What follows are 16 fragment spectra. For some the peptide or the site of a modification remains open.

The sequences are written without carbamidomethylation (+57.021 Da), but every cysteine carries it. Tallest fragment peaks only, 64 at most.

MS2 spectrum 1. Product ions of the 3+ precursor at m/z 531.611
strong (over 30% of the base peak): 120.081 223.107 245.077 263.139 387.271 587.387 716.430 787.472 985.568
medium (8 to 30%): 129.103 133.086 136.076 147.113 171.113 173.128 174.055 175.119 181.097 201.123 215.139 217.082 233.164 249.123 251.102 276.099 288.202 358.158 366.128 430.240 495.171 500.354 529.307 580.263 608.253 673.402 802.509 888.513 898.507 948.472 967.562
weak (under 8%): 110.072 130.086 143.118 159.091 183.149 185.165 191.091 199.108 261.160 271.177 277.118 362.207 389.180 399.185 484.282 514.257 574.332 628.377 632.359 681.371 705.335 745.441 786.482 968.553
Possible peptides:
* SYDEIPTAESLVIR	secure
Mods: none | Calculated mass: 1591.8094 Da | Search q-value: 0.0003 | Residues the ladder does not order: S1-Y2
Annotation: Y immonium 136.076 | internal PT-CO 171.113 | internal SL-CO 173.128 | y1 175.119 | internal PT-H2O 181.097 | internal PT 199.108 | internal SL 201.123 | internal ES 217.082 | a2 223.107 | internal DE 245.077 | b2 251.102 | y2-NH3 271.177 | y2 288.202 | internal DEI 358.158 | b3 366.128 | y3 387.271 | internal PTAE 399.185 | y9-H2O++ 484.282 | b4 495.171 | y4 500.354 | a5 580.263 | y5 587.387 | b5 608.253 | y6 716.430 | y7 787.472 | y8 888.513 | y9-H2O 967.562 | y9 985.568

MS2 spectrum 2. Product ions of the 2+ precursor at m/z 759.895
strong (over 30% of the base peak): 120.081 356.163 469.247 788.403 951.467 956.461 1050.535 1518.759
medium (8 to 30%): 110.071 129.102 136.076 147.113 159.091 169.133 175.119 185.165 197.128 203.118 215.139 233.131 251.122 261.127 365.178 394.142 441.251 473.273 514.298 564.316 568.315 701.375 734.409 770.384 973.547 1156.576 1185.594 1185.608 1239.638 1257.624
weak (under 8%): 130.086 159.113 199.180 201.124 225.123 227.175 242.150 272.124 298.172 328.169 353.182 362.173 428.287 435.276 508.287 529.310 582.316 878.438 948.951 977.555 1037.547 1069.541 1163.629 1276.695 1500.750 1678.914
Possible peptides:
* [-17.0265]-QMLLVYSHEIFR	secure
Mods: cyclisation to pyroglutamate on the N-terminus | Calculated mass: 1517.7701 Da | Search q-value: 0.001 | Source protein: Protein FAR1-RELATED SEQUENCE 4 (FRS4, Q6NQJ7) | Protein positions: 444-455 | Protein's organism: Arabidopsis thaliana | Residues the ladder does not order: Q1-M2, I10-F11
Annotation: H immonium 110.071 | F immonium 120.081 | Y immonium 136.076 | y1 175.119 | internal LL-CO 199.180 | internal LL 227.175 | a3 328.169 | b3 356.163 | y3 435.276 | a4 441.251 | b4 469.247 | y4 564.316 | b5 568.315 | y9++ 582.316 | y5 701.375 | y6-H2O 770.384 | y6 788.403 | y7 951.467 | y8 1050.535 | y9 1163.629 | y10 1276.695

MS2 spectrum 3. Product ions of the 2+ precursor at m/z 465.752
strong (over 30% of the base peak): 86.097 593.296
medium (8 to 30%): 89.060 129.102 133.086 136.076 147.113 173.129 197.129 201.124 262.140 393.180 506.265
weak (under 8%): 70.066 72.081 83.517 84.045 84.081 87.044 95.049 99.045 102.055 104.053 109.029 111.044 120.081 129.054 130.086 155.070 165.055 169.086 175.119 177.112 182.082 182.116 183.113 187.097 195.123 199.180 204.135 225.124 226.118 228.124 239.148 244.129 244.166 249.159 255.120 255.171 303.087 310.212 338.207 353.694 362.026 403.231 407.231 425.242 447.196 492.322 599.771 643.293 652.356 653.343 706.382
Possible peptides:
* [-17.0265]-QLLSIMDK	secure
Mods: cyclisation to pyroglutamate on the N-terminus | Calculated mass: 929.4892 Da | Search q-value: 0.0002 | Residues the ladder does not order: Q1-L2
Annotation: a1 84.045 | K-NH3 immonium 84.081 | L/I immonium 86.097 | M immonium 104.053 | y1-H2O 129.102 | y1-NH3 130.086 | y1 147.113 | internal LS-CO 173.129 | internal LS-H2O 183.113 | a2 197.129 | internal LS 201.124 | b2 225.124 | y2-H2O 244.129 | y2 262.140 | a3 310.212 | b3 338.207 | y6++ 353.694 | y3 393.180 | b4-H2O 407.231 | b4 425.242 | y4 506.265 | y5 593.296 | y6 706.382

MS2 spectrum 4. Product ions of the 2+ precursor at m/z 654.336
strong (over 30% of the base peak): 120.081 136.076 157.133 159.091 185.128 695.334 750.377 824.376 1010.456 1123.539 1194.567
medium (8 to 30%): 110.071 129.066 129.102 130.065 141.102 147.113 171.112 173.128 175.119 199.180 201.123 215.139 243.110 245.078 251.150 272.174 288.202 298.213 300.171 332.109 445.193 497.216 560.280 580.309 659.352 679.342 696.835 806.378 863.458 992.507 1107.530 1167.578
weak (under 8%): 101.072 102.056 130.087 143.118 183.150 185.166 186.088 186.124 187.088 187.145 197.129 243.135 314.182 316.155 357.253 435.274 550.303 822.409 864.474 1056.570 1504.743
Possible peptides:
* LALWEDYELR	secure
Mods: none | Calculated mass: 1306.6558 Da | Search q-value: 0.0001 | Residues the ladder does not order: Y7-E8
Annotation: E immonium 102.056 | Y immonium 136.076 | a2 157.133 | W immonium 159.091 | y1 175.119 | b2 185.128 | internal EL-CO 215.139 | internal EL 243.135 | internal ED 245.078 | internal LW-CO 272.174 | y2 288.202 | b3 298.213 | internal LW 300.171 | y7-NH3++ 497.216 | y4 580.309 | y5 695.334 | y6 824.376 | y7 1010.456 | y8 1123.539 | y9 1194.567

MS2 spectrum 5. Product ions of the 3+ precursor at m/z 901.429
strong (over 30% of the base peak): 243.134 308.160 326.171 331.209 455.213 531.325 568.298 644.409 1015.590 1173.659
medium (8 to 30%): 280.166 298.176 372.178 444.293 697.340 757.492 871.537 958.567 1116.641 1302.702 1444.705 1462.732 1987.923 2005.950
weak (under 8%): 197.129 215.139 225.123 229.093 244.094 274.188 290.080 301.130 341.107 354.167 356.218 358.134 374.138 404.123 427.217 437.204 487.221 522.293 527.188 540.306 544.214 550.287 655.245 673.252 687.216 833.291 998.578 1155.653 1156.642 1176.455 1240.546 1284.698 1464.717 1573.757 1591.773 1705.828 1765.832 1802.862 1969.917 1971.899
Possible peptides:
* [-17.0265]-QTIELEWNNECEGTGSNLISLGVR	secure
Mods: cyclisation to pyroglutamate on the N-terminus | Calculated mass: 2701.2654 Da | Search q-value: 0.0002 | Residues the ladder does not order: Q1-I3, W7-N8, V23-R24
Annotation: internal TI-H2O 197.129 | internal TI 215.139 | internal IE-H2O 225.123 | internal NN 229.093 | internal IE 243.134 | internal NE 244.094 | y2 274.188 | internal EC 290.080 | a3 298.176 | internal WN 301.130 | b3-H2O 308.160 | b3 326.171 | y3 331.209 | internal ELE-H2O 354.167 | internal IEL 356.218 | internal NNE 358.134 | internal ELE 372.178 | internal NEC 404.123 | a4 427.217 | b4-H2O 437.204 | y4 444.293 | b4 455.213 | y5 531.325 | a5 540.306 | internal EWNN 544.214 | b5-H2O 550.287 | b5 568.298 | y6 644.409 | b6 697.340 | y7 757.492 | y8 871.537 | y9 958.567 | y10 1015.590 | y11 1116.641 | y12-H2O 1155.653 | y12-NH3 1156.642 | y12 1173.659 | b10 1240.546 | y13-H2O 1284.698 | y13 1302.702 | y14 1462.732 | y15-H2O 1573.757 | y15 1591.773 | y16 1705.828 | y18-H2O 1987.923 | y18 2005.950

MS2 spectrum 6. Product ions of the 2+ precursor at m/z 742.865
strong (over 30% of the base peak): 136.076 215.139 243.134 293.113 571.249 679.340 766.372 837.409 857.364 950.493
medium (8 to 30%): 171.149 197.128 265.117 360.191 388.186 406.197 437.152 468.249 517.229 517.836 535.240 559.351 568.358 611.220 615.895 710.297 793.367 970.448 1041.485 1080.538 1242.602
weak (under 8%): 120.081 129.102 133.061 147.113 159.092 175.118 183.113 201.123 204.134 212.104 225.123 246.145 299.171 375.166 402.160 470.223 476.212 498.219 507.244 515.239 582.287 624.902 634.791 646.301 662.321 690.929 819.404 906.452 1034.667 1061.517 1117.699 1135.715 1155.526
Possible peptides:
* ELYEIASPNYTGK	secure
Mods: none | Calculated mass: 1483.7195 Da | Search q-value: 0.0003 | Residues the ladder does not order: E1-L2, Y10-T11
Annotation: y1-H2O 129.102 | Y immonium 136.076 | y1 147.113 | y2 204.134 | internal PN 212.104 | a2 215.139 | b2-H2O 225.123 | b2 243.134 | internal YT 265.117 | internal YE 293.113 | internal PNY 375.166 | b3-H2O 388.186 | b3 406.197 | y4 468.249 | internal PNYT 476.212 | a4 507.244 | b4-H2O 517.229 | b4 535.240 | y5 582.287 | y6 679.340 | y7 766.372 | y8-H2O 819.404 | y8 837.409 | y9 950.493 | y10-H2O 1061.517 | y11 1242.602

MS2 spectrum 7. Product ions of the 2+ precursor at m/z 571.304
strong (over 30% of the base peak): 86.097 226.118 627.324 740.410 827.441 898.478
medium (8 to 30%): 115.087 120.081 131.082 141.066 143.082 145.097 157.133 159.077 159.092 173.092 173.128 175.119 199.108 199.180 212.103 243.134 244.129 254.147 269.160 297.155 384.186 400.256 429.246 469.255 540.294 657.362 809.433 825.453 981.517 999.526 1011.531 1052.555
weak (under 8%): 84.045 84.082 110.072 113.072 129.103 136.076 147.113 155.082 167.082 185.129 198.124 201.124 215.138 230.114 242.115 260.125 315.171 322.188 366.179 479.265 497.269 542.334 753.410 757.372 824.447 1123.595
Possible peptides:
* AATASLSAFFR	secure
Mods: none | Calculated mass: 1140.5928 Da | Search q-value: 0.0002 | Residues the ladder does not order: none
Annotation: L/I immonium 86.097 | a2 115.087 | F immonium 120.081 | internal AS-CO 131.082 | internal AS-H2O 141.066 | b2 143.082 | internal AT-CO 145.097 | internal AT-H2O 155.082 | internal AS 159.077 | internal AT 173.092 | internal SL-CO 173.128 | y1 175.119 | internal SL 201.124 | b3-H2O 226.118 | internal TAS-H2O 242.115 | b3 244.129 | internal TAS 260.125 | b4-H2O 297.155 | y2 322.188 | internal AFF 366.179 | b5-H2O 384.186 | y3 469.255 | b6-H2O 497.269 | y4 540.294 | y5 627.324 | y6 740.410 | y7-H2O 809.433 | y7 827.441 | y8 898.478 | y9-H2O 981.517 | y9 999.526 | y10-H2O 1052.555

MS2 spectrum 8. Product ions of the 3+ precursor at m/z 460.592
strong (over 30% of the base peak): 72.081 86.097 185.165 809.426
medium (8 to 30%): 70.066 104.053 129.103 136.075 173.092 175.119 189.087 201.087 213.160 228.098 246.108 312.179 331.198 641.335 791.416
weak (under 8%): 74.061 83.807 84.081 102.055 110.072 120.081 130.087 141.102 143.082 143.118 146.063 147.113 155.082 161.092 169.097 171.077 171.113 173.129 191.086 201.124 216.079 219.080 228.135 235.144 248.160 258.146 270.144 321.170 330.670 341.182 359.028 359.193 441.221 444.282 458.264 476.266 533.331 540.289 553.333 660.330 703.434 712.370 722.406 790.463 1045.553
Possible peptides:
* LVTSGLPATVEHR	secure
Mods: none | Calculated mass: 1378.7569 Da | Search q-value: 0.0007 | Residues the ladder does not order: L1-V2, T3-G5
Annotation: P immonium 70.066 | V immonium 72.081 | T immonium 74.061 | L/I immonium 86.097 | E immonium 102.055 | H immonium 110.072 | internal PA-CO 141.102 | internal GL-CO 143.118 | internal AT-H2O 155.082 | internal TS-CO 161.092 | internal PA 169.097 | internal TS-H2O 171.077 | internal GL 171.113 | internal AT 173.092 | internal VT-CO 173.129 | y1 175.119 | a2 185.165 | internal TS 189.087 | internal VT 201.124 | b2 213.160 | internal TSG-H2O 228.098 | internal TSG 246.108 | internal SGL 258.146 | internal PAT 270.144 | y2 312.179 | y5++ 321.170 | internal TSGL 359.193 | y3 441.221 | b5 458.264 | y4 540.289 | b6-H2O 553.333 | y5 641.335 | y6 712.370 | y7-H2O 791.416 | y7 809.426

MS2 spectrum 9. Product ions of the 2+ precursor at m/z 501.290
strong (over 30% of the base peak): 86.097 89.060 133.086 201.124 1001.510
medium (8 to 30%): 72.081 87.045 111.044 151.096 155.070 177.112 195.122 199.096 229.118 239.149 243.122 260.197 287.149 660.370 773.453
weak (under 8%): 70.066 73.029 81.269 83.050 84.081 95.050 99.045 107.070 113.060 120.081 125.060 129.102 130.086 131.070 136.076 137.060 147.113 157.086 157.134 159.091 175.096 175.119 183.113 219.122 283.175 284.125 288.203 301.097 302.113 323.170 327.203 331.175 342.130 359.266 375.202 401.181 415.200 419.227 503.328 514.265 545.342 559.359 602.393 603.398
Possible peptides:
* DLIDWVLK	probable
Mods: none | Calculated mass: 1000.5593 Da | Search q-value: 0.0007 | Residues the ladder does not order: D1-L2
Annotation: V immonium 72.081 | K-NH3 immonium 84.081 | L/I immonium 86.097 | y1-H2O 129.102 | y1-NH3 130.086 | y1 147.113 | W immonium 159.091 | a2 201.124 | b2 229.118 | y2 260.197 | y3 359.266 | internal DWV 401.181 | internal IDWV 514.265 | y4 545.342 | y5 660.370 | y6 773.453

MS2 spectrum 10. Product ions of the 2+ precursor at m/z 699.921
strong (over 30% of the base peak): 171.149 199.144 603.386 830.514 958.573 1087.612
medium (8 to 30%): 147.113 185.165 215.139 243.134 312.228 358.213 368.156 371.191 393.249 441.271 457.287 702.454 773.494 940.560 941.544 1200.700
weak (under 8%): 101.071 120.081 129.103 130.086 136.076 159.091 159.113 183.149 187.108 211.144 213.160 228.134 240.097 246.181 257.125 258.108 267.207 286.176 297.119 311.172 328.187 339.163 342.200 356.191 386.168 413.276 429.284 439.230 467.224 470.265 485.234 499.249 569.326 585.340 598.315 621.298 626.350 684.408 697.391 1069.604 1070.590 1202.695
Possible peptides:
* VVIEQGAVPIFVK	secure
Mods: none | Calculated mass: 1397.8282 Da | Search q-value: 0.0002 | Residues the ladder does not order: P9-I10
Annotation: Q immonium 101.071 | F immonium 120.081 | y1-H2O 129.103 | y1-NH3 130.086 | y1 147.113 | a2 171.149 | internal PI-CO 183.149 | internal VI-CO 185.165 | b2 199.144 | internal PI 211.144 | internal VI 213.160 | internal IE-CO 215.139 | internal GAV 228.134 | internal EQ-H2O 240.097 | internal IE 243.134 | y2 246.181 | internal QGA 257.125 | internal EQ 258.108 | b3 312.228 | internal VIE 342.200 | internal QGAV 356.191 | internal PIF 358.213 | internal IEQ 371.191 | internal EQGA 386.168 | y3 393.249 | a4 413.276 | b4 441.271 | b5 569.326 | y5 603.386 | b6 626.350 | b7 697.391 | y6 702.454 | y7 773.494 | y8 830.514 | y9-NH3 941.544 | y9 958.573 | y10-H2O 1069.604 | y10-NH3 1070.590 | y10 1087.612 | y11 1200.700

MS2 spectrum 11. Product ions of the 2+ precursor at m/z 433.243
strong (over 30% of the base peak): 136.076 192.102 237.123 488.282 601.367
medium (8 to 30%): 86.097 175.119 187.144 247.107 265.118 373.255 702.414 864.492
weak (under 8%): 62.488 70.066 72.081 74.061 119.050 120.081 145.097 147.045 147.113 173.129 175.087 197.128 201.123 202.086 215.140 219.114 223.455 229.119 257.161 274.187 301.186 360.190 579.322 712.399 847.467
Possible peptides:
* YTIDVVR	secure
Mods: none | Calculated mass: 864.4705 Da | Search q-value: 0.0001 | Residues the ladder does not order: none
Annotation: V immonium 72.081 | T immonium 74.061 | L/I immonium 86.097 | Y immonium 136.076 | y1 175.119 | internal TI-CO 187.144 | internal TI-H2O 197.128 | internal ID-CO 201.123 | internal TI 215.140 | internal ID 229.119 | a2 237.123 | b2-H2O 247.107 | y2-NH3 257.161 | b2 265.118 | y2 274.187 | y5++ 301.186 | b3-H2O 360.190 | y3 373.255 | y4 488.282 | y5 601.367 | y6 702.414

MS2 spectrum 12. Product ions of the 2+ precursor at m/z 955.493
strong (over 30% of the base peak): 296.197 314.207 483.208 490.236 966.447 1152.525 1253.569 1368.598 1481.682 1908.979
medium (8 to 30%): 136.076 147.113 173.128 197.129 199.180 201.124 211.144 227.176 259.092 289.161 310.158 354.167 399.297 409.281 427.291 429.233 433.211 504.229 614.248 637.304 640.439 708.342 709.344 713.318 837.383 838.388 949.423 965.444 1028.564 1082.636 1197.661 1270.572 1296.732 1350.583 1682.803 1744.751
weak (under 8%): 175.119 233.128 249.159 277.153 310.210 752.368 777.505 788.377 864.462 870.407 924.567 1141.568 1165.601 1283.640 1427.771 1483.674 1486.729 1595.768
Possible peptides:
* [-17.0265]-QLEEMVDSAFHPVLAIK	secure
Mods: cyclisation to pyroglutamate on the N-terminus | Calculated mass: 1908.9655 Da | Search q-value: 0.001 | Residues the ladder does not order: Q1-E3, S8-A9, P12-I16
Annotation: y1 147.113 | a2 197.129 | y3-NH3 314.207 | b3 354.167 | y4-NH3 427.291 | b4 483.208 | b5 614.248 | y6 640.439 | b6 713.318 | y7 777.505 | y8 924.567 | y10 1082.636 | y11 1197.661 | y12 1296.732 | y13 1427.771

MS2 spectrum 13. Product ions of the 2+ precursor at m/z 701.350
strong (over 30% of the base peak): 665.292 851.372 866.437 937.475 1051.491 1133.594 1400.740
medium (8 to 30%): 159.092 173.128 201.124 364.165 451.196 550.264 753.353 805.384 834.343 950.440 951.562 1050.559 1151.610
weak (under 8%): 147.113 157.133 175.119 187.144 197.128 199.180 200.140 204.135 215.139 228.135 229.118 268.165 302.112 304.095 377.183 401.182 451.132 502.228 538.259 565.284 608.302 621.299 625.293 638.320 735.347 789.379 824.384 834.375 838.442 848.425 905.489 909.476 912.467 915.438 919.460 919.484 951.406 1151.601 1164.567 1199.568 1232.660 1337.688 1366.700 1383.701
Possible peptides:
* [+42.0106]-M[+15.9949]NM[+15.9949]PLLDIQPR	uncertain
Annotation: y1 175.119 | b2 304.095 | b3 451.132 | y8 951.562

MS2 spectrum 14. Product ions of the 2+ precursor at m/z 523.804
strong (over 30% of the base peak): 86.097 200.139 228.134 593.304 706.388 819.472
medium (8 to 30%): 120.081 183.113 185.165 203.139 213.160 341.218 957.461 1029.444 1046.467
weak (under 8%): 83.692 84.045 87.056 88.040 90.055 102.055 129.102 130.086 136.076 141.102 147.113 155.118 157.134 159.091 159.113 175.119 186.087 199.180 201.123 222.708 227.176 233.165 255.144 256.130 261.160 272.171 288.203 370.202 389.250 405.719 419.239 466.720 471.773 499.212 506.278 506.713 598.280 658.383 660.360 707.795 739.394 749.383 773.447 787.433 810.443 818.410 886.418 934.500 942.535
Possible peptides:
* NIILSSFPR	secure
Mods: none | Calculated mass: 1045.5920 Da | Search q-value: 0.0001 | Residues the ladder does not order: N1-I2
Annotation: L/I immonium 86.097 | a1 87.056 | F immonium 120.081 | y1 175.119 | internal LS-H2O 183.113 | internal II-CO 199.180 | a2 200.139 | internal LS 201.123 | internal II 227.176 | b2 228.134 | y2-NH3 255.144 | y2 272.171 | b3 341.218 | y3 419.239 | y5 593.304 | y6 706.388 | y7 819.472

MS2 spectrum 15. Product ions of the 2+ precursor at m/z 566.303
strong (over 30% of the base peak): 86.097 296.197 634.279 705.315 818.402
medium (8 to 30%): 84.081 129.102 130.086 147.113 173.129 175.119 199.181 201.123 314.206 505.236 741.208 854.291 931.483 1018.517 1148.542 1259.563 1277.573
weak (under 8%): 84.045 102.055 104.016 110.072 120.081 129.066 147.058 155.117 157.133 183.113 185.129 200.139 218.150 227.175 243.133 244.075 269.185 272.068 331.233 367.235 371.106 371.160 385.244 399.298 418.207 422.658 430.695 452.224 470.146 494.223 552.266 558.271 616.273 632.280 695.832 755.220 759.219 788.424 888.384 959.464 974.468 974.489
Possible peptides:
* LSILAESNER	secure
Mods: none | Calculated mass: 1130.5932 Da | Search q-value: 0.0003 | Residues the ladder does not order: N8-E9
Annotation: E-H2O immonium 84.045 | L/I immonium 86.097 | E immonium 102.055 | internal LA-CO 157.133 | a2 173.129 | y1 175.119 | b2-H2O 183.113 | internal LA 185.129 | internal IL-CO 199.181 | b2 201.123 | internal IL 227.175 | b3-H2O 296.197 | b3 314.206 | internal SILA 385.244 | y3 418.207 | y4 505.236 | y5-H2O 616.273 | y5 634.279 | y6 705.315 | y7 818.402 | y8 931.483 | y9 1018.517

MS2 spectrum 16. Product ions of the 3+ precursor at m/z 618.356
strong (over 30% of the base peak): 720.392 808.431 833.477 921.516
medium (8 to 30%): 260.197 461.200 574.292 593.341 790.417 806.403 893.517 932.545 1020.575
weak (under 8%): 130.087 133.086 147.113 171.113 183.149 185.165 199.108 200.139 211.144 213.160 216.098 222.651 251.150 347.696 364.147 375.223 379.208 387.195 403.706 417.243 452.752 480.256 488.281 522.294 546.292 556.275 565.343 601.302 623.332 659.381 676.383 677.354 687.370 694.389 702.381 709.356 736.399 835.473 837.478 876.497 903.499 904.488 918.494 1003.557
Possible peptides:
* LHQTLTNIVIPTFDIK	secure
Mods: none | Calculated mass: 1852.0458 Da | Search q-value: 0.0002 | Residues the ladder does not order: L1-H2
Annotation: y1-NH3 130.087 | y1 147.113 | internal PT-CO 171.113 | internal IP-CO 183.149 | internal IV-CO 185.165 | internal PT 199.108 | internal IP 211.144 | internal IV 213.160 | internal TN 216.098 | b2 251.150 | y2 260.197 | b6++ 347.696 | internal TFD 364.147 | y3 375.223 | b3 379.208 | y7++ 417.243 | b8-NH3++ 452.752 | internal PTFD 461.200 | b4 480.256 | y4 522.294 | a5 565.343 | b5 593.341 | y5 623.332 | b6-H2O 676.383 | b6-NH3 677.354 | b6 694.389 | y6-H2O 702.381 | y6 720.392 | b7-H2O 790.417 | b7 808.431 | y7 833.477 | a8 893.517 | b8-H2O 903.499 | b8-NH3 904.488 | b8 921.516 | y8 932.545 | b9-NH3 1003.557 | b9 1020.575

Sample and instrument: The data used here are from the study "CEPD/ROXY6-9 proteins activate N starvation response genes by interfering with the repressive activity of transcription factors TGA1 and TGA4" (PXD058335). The material is from Arabidopsis thaliana. Proteins were digested with trypsin. Spectrometer: Q Exactive HF. Where isotope peaks gave a fragment's charge, it was converted to its singly charged m/z.